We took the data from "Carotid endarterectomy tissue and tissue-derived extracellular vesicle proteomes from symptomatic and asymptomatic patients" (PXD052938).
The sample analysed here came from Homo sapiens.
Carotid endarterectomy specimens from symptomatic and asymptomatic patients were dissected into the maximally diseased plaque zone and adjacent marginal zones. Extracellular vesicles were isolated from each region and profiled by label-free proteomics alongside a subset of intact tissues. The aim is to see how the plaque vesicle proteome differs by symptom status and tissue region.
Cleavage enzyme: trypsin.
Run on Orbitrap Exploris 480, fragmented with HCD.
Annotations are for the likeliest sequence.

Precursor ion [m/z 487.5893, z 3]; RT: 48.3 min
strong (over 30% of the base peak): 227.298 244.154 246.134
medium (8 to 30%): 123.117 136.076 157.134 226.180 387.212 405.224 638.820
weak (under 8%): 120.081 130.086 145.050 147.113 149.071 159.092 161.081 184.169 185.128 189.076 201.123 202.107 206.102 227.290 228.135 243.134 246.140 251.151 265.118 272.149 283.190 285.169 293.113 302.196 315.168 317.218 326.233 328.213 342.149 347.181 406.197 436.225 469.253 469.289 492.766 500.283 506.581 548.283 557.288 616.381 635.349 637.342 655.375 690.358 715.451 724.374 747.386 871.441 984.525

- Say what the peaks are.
  500.283 → y4
637.342 → y5 +H
724.374 → y6 +S
871.441 → y7 +F
436.225 → y7^2+
984.525 → y8 +L
492.766 → y8^2+
557.288 → y9^2+ +E
638.820 → y10^2+ +Y
185.128 → b2 +AL
548.283 → y9-18^2+
157.134 → a2
406.197 → internal LYE
120.081 → F immonium
136.076 → Y immonium

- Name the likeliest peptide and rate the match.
  ALYELFSHPVER (almost certain, 99%)

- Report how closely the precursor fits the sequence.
  Since the calculated m/z is 487.5893, the error works out to +0.1 ppm.

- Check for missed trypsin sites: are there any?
  Missed cleavages: none.